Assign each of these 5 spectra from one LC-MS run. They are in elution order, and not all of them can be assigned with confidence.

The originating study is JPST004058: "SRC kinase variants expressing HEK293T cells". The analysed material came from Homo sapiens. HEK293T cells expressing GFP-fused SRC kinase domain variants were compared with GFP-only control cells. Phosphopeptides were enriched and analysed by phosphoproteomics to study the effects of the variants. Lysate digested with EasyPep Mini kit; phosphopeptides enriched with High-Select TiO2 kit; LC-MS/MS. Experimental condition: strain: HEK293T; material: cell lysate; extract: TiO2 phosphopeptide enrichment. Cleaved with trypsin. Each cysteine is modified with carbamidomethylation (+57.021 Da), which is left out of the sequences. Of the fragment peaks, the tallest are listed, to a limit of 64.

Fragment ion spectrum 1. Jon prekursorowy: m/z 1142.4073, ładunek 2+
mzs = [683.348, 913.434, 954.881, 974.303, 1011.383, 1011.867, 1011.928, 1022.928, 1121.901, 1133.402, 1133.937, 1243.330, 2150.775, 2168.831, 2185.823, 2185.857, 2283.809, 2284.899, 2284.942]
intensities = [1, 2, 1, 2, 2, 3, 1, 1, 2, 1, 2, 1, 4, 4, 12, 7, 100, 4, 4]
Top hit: KPAQEETEETS(ph)SQES(ph)AEED (long shot, 20%) / KPAQEETEET(ph)SSQES(ph)AEED (long shot, 20%) / KPAQEETEETS(ph)S(ph)QESAEED (long shot, 20%) / KPAQEETEET(ph)SS(ph)QESAEED (long shot, 15%) / something unlisted (long shot, 25%)
The fragments leave the site open.
Observed mass: 2282.800 Da
Fragment annotation, assuming the first: b6 = 683.348, b8 = 913.434, y8 = 974.303, b17++ = 1011.383, parent-H2O++ = 1133.402, b18 = 2150.775

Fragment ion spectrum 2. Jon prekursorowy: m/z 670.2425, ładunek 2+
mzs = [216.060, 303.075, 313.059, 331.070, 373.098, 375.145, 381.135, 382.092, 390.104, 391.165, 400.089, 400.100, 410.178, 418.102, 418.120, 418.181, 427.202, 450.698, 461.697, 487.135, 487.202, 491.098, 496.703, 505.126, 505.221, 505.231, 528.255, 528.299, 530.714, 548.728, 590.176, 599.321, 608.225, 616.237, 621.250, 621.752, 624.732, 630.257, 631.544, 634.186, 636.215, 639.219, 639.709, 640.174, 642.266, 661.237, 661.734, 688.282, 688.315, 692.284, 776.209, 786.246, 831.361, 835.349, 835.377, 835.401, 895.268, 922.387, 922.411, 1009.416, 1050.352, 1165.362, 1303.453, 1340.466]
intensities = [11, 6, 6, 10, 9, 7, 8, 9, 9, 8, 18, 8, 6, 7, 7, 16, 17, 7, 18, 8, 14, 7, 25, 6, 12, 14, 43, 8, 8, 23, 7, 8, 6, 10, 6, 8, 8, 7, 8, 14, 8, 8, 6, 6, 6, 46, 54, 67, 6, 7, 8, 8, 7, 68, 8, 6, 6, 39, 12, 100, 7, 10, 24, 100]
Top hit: Y(ph)SSSFCTHDR (near certain, 99%)
Share of listed intensity explained: 61% | Observed mass: 1338.470 Da | Order taken from the database: none
Fragment annotation: a2 = 303.075, b2-H2O = 313.059, b2 = 331.070, a3 = 390.104, b3-H2O = 400.089, y3-NH3 = 410.178, b3 = 418.102, y6++ = 418.181, y3 = 427.202, y7++ = 461.697, y8-NH3++ = 496.703, y8++ = 505.221, y4 = 528.255, y9++ = 548.728, parent-H3PO4++ = 621.250, parent-H3PO4++ 13C = 621.752, b5-H2O = 634.186, parent-H2O++ = 661.237, parent-NH3++ = 661.734, y5 = 688.282, y6 = 835.349, b7-H2O = 895.268, y7 = 922.387, y8 = 1009.416, b8 = 1050.352, b9 = 1165.362

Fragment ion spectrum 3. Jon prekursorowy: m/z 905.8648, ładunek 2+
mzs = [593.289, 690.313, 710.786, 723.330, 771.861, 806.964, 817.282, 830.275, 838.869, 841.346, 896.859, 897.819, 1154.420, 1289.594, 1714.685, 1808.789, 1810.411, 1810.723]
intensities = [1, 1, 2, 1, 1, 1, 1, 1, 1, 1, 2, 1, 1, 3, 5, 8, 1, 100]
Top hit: YY(ph)DSRPGGYGYGYGR (long shot, 35%) / YYDSRPGGY(ph)GYGYGR (long shot, 5%) / YYDS(ph)RPGGYGYGYGR (long shot, 5%) / something unlisted (toss-up, 55%)
The fragments leave the site open.
Observed mass: 1809.715 Da
Fragment annotation, assuming the first: parent-H2O++ = 896.859, y12 = 1289.594, parent = 1810.723

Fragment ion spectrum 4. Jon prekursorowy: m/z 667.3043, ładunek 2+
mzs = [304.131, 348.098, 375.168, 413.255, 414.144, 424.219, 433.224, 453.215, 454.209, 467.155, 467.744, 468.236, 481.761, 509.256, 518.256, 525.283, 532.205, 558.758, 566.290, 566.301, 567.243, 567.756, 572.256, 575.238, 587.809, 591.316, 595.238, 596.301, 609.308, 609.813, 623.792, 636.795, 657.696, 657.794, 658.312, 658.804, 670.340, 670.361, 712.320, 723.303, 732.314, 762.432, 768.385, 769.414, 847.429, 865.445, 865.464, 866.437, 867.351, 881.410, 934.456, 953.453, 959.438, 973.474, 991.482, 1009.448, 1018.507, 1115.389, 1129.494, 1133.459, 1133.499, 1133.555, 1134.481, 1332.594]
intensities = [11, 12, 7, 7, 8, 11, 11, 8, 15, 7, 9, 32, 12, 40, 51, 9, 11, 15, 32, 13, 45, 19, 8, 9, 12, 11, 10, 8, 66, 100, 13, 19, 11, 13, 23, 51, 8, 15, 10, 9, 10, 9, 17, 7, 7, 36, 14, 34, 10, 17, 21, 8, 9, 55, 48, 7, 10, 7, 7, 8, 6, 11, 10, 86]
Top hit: SITS(ph)PTTLYDR (near certain, 98%)
Share of listed intensity explained: 30% | Observed mass: 1332.594 Da | Order taken from the database: T3-S4, Y9-R11
Fragment annotation: y7-H2O++ = 424.219, y7++ = 433.224, y3 = 453.215, int(TS(ph)PT) = 467.155, y8-H3PO4++ = 467.744, y9-H3PO4++ = 518.256, y4 = 566.290, y9++ = 567.243, y10++ = 623.792, parent-H2O++ = 658.312, parent-NH3++ = 658.804, b7-H3PO4 = 670.340, y6 = 768.385, y7-H2O = 847.429, y7 = 865.445, b8 = 881.410, y8-H3PO4 = 934.456, y9 = 1133.499

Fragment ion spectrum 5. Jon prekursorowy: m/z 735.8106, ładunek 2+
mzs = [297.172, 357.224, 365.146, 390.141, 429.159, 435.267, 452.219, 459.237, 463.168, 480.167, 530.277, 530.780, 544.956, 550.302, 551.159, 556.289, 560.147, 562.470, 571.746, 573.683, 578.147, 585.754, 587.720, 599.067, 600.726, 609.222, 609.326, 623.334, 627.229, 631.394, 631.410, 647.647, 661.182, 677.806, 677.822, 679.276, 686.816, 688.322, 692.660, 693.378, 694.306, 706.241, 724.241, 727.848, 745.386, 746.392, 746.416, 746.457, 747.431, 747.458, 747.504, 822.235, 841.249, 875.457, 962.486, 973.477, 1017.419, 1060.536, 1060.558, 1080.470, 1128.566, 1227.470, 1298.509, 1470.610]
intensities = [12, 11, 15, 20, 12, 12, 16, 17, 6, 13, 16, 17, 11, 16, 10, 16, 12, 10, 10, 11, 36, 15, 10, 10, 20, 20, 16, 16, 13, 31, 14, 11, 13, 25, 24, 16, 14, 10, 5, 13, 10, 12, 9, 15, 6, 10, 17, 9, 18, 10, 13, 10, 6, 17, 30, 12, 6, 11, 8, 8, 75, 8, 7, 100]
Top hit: EDS(ph)PSEDPVFLR (near certain, 99%)
Share of listed intensity explained: 39% | Observed mass: 1469.607 Da | Order taken from the database: E1-S3, P8-V9, F10-R12
Fragment annotation: int(PSED) = 429.159, y3 = 435.267, y9++ = 530.277, y9++ 13C = 530.780, b5-H2O = 578.147, b6-H3PO4 = 627.229, y5 = 631.394, parent-H3PO4++ = 686.816, y6 = 746.416, b7-H2O = 822.235, y7 = 875.457, y8 = 962.486, y10-H3PO4 = 1128.566, parent = 1470.610